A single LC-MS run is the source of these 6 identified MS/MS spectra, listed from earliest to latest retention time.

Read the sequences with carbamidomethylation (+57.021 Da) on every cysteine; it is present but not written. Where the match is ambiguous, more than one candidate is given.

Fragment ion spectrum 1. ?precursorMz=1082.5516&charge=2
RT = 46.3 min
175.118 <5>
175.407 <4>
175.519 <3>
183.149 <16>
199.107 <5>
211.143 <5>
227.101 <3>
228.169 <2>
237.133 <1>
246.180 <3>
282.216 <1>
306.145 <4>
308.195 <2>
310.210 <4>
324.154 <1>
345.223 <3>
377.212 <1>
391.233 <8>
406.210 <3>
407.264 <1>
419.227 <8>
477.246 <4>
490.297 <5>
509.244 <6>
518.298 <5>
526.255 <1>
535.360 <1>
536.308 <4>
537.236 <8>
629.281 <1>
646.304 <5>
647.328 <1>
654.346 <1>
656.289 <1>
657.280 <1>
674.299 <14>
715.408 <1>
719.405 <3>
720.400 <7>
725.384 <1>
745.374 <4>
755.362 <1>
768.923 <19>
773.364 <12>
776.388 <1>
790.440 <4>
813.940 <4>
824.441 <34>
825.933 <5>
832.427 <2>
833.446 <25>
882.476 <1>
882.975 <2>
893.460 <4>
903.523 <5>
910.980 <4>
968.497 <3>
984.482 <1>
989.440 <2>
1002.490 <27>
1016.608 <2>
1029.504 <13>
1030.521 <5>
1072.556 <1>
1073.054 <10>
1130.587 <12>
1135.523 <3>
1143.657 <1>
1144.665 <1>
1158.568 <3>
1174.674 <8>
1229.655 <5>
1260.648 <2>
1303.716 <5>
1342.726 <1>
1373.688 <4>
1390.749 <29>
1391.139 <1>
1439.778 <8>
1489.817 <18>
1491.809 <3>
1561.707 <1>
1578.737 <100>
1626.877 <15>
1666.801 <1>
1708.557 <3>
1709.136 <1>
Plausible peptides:
  VQDGHHVSEGTILATQLTTR selected as M+1 (90%)
Chemical formula: C91H151N29O32 | Theoretical neutral mass: 2162.1080 Da
Fragment matches: y1 at 175.118; y3 at 377.212; y4 at 490.297; a5 at 509.244; b5 at 537.236; a6 at 646.304; b6-H2O at 656.289; b6 at 674.299; y6 at 719.405; a7 at 745.374; b7-H2O at 755.362; b7 at 773.364; y7 at 790.440; y15²⁺ at 813.940; y16²⁺ at 882.476; y16²⁺ isotope at 882.975; y8 at 903.523; y17²⁺ at 910.980; y18²⁺ at 968.497; b9 at 989.440; y9 at 1016.608; p-H2O²⁺ at 1073.054; y11 at 1174.674; y12 at 1303.716; b13 at 1373.688; y13 at 1390.749; y14 at 1489.817; y15 at 1626.877

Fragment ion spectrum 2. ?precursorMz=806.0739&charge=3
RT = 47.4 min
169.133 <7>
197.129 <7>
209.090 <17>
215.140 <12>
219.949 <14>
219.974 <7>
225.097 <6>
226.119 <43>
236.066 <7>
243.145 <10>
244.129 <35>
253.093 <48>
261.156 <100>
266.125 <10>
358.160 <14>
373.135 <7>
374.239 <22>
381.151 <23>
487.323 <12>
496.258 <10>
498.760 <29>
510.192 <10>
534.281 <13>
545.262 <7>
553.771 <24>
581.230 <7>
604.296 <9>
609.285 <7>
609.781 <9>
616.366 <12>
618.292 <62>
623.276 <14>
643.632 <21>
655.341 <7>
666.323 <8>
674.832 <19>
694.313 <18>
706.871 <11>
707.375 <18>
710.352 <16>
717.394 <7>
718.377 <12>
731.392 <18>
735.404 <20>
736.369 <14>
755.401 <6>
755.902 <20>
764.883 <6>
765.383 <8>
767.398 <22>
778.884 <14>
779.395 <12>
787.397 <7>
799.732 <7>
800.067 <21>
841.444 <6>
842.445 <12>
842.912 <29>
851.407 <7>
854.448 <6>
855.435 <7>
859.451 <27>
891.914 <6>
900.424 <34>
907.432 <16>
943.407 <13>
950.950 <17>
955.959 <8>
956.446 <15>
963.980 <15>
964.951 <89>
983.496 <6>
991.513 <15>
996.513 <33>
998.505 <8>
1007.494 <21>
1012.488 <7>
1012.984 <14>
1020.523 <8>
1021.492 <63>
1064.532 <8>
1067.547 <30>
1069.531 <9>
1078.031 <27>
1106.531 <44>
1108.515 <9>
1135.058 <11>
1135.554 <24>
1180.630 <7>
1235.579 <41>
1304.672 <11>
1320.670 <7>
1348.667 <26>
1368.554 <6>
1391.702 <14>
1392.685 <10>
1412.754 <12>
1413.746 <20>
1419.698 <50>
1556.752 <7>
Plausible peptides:
  DHQIRNLNDEIAHQDELINK selected as M+1 (99%)
Chemical formula: C101H163N33O36 | Theoretical neutral mass: 2414.1938 Da
Fragment matches: a2 at 225.097; y2-H2O at 243.145; y2-NH3 at 244.129; b2 at 253.093; y2 at 261.156; int. HQ at 266.125; int. DEI at 358.160; int. QDE at 373.135; y3 at 374.239; b3 at 381.151; y4 at 487.323; b8²⁺ at 496.258; y8²⁺ at 498.760; int. HQDE at 510.192; y9²⁺ at 534.281; b9-NH3²⁺ at 545.262; b9²⁺ at 553.771; b10-H2O²⁺ at 609.285; b10-NH3²⁺ at 609.781; y5 at 616.366; b10²⁺ at 618.292; y11²⁺ at 655.341; b11-NH3²⁺ at 666.323; b11²⁺ at 674.832; b12²⁺ at 710.352; y6 at 731.392; y19³⁺ at 767.398; b13²⁺ at 778.884; p-H2O³⁺ at 799.732; p-NH3³⁺ at 800.067; y7-H2O at 841.444; y7-H2O isotope at 842.445; b14²⁺ at 842.912; y7 at 859.451; b15-NH3²⁺ at 891.914; b15²⁺ at 900.424; b16²⁺ at 964.951; b8 at 991.513; y8 at 996.513; b17-H2O²⁺ at 1012.488; b17-NH3²⁺ at 1012.984; b17²⁺ at 1021.492; y9 at 1067.547; b18²⁺ at 1078.031; b9 at 1106.531; b19²⁺ at 1135.058; b19²⁺ isotope at 1135.554; y10 at 1180.630; b10 at 1235.579; a11 at 1320.670; b11 at 1348.667; a12 at 1391.702; b12 at 1419.698; b13 at 1556.752

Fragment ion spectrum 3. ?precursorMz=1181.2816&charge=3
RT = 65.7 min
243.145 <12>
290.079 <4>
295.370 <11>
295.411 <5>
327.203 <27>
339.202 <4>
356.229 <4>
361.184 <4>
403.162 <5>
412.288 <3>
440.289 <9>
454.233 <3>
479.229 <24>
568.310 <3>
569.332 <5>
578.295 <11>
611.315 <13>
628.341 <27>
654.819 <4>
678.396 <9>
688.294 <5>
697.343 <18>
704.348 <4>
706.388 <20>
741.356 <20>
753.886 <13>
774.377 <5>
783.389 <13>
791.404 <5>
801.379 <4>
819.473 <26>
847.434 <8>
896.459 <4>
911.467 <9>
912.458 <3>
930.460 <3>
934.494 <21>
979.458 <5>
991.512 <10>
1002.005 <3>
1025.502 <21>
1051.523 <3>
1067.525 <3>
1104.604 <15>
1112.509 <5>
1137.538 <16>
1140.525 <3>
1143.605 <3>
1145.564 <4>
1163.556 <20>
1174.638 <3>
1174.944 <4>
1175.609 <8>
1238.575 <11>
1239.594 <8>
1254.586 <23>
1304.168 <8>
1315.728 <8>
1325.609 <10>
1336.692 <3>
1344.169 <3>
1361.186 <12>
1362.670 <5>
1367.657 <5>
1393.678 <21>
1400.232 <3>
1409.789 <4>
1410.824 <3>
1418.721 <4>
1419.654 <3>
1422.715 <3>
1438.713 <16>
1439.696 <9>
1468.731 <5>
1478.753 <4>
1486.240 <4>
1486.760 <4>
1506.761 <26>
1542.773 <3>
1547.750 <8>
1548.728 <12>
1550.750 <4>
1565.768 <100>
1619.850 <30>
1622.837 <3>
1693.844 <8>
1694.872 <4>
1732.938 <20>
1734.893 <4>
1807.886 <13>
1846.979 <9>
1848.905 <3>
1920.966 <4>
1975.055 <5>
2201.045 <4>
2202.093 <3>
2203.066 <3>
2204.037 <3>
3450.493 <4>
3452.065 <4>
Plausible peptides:
  VVQIEHLDGICELIINKPTINDNGIYVCTAK selected as M+2 (99%)
Chemical formula: C155H255N41O49S2 | Theoretical neutral mass: 3538.8164 Da
Fragment matches: int. NK at 243.145; int. CE at 290.079; b3 at 327.203; int. INK at 356.229; int. ICE at 403.162; b4 at 440.289; y4 at 479.229; b5 at 569.332; y5 at 578.295; a6 at 678.396; b12²⁺ at 697.343; b6 at 706.388; y6 at 741.356; b13²⁺ at 753.886; y14-H2O²⁺ at 774.377; y14²⁺ at 783.389; b7 at 819.473; y15²⁺ at 847.434; y8 at 911.467; b8 at 934.494; b9 at 991.512; y9 at 1025.502; b10 at 1104.604; y10 at 1140.525; p-NH3³⁺ at 1174.944; y11 at 1254.586; y24²⁺ at 1361.186; y12 at 1367.657; b12 at 1393.678; b25²⁺ at 1400.232; y13 at 1468.731; y26²⁺ at 1486.240; b13 at 1506.761; y14-H2O at 1547.750; y14-NH3 at 1548.728; y27²⁺ at 1550.750; y14 at 1565.768; b14 at 1619.850; y15 at 1693.844; b15 at 1732.938; y16 at 1807.886; b16 at 1846.979; y17 at 1920.966; b17 at 1975.055

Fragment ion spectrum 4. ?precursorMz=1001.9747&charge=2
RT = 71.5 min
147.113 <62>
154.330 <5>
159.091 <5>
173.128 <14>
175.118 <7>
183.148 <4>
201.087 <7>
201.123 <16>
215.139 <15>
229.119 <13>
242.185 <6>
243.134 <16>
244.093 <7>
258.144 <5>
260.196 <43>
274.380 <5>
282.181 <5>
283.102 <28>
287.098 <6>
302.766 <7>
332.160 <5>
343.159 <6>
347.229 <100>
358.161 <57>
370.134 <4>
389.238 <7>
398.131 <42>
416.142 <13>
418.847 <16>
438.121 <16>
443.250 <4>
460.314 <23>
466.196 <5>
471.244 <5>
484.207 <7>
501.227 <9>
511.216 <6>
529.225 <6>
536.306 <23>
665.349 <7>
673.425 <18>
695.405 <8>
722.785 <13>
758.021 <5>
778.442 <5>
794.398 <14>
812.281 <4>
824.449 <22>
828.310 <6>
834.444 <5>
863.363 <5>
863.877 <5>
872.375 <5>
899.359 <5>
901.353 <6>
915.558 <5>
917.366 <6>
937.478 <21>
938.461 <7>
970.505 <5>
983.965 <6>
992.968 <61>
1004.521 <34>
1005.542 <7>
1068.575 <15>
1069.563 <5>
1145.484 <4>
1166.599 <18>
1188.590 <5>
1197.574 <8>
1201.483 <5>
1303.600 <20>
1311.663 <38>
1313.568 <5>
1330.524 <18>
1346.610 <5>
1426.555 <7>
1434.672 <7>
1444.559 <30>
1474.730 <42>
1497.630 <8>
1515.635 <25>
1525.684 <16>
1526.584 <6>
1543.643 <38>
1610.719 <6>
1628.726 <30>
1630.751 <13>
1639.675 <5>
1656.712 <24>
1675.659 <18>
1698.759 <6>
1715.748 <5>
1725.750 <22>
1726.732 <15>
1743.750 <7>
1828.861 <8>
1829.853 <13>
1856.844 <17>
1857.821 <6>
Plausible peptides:
  EGNDLYNEMIEGGVISLK and a sodium ion in place of a proton (+21.982 Da), position not fixed by the fragments (90%)
Fragment matches: y1 at 147.113; int. IS-CO at 173.128; int. IS at 201.123; int. DL at 229.119; y2-H2O at 242.185; int. NE at 244.093; y2 at 260.196; b3-H2O at 283.102; int. GND at 287.098; int. NDL at 343.159; y3 at 347.229; b4-H2O at 398.131; b4 at 416.142; y4 at 460.314; a5 at 501.227; b5-H2O at 511.216; b5 at 529.225; y7 at 673.425; y8 at 824.449; b8-H2O at 917.366; p-H2O²⁺ at 992.968; y10 at 1068.575; y12 at 1311.663; b11 at 1330.524; b13-H2O at 1426.555; b13 at 1444.559; y13 at 1474.730; a14 at 1515.635; b14 at 1543.643; a15 at 1628.726; b15 at 1656.712; a16 at 1715.748; b16-H2O at 1725.750; b16-NH3 at 1726.732; b16 at 1743.750; b17 at 1856.844

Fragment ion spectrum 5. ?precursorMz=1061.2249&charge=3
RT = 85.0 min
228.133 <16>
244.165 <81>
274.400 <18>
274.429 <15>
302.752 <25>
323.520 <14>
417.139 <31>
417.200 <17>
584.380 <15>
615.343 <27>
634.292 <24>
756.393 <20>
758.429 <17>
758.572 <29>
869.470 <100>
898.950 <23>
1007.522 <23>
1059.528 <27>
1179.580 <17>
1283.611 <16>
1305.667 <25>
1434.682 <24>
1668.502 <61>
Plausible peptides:
  IIGVM[+15.9949]EPLPPNQNTLLEFVDETVGTNVPK selected as M+1 (85%)
Chemical formula: C142H230N34O46S | Theoretical neutral mass: 3179.6424 Da
Fragment matches: y2 at 244.165; y6 at 615.343; b7 at 756.393; b8 at 869.470; y10 at 1059.528

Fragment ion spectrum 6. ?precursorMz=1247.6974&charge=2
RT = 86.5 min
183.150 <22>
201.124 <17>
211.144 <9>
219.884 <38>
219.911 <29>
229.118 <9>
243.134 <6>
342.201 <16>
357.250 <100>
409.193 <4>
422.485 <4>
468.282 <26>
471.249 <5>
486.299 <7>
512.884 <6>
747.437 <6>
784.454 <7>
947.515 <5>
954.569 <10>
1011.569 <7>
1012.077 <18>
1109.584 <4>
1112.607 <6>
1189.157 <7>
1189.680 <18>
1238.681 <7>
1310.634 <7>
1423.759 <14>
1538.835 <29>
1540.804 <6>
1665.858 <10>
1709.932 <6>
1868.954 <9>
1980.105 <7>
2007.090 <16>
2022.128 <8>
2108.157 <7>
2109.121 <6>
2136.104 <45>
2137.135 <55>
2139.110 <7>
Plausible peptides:
  DLLEPYPALRGVVDAVNALEPIK selected as M+2 (90%)
Chemical formula: C114H186N28O34 | Theoretical neutral mass: 2491.3686 Da
Fragment matches: int. PI-CO at 183.150; a2 at 201.124; int. PI at 211.144; b2 at 229.118; int. LE at 243.134; b3 at 342.201; y3 at 357.250; y4-H2O at 468.282; b4 at 471.249; y4 at 486.299; y7 at 784.454; b18²⁺ at 947.515; y9 at 954.569; y19²⁺ at 1011.569; y19²⁺ isotope at 1012.077; y22²⁺ at 1189.157; b14 at 1538.835; b19 at 2007.090; y19 at 2022.128; b20 at 2136.104

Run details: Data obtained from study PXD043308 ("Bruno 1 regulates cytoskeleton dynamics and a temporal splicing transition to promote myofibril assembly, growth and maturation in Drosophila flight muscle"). Biological source: Drosophila melanogaster. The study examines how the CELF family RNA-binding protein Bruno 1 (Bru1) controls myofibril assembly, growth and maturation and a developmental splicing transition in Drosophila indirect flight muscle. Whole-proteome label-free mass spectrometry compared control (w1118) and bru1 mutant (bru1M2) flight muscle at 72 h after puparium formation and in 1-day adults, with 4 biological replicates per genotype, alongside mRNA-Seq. Dissected flight muscle (30 flies per sample) processed with iST kit (trypsin); peptides separated on 25 cm C18 nanoLC column, 100 min gradient; Q Exactive HF, data-dependent top-10 acquisition, label-free. The digesting enzyme was trypsin. Which instrument and fragmentation? Q Exactive HF and HCD.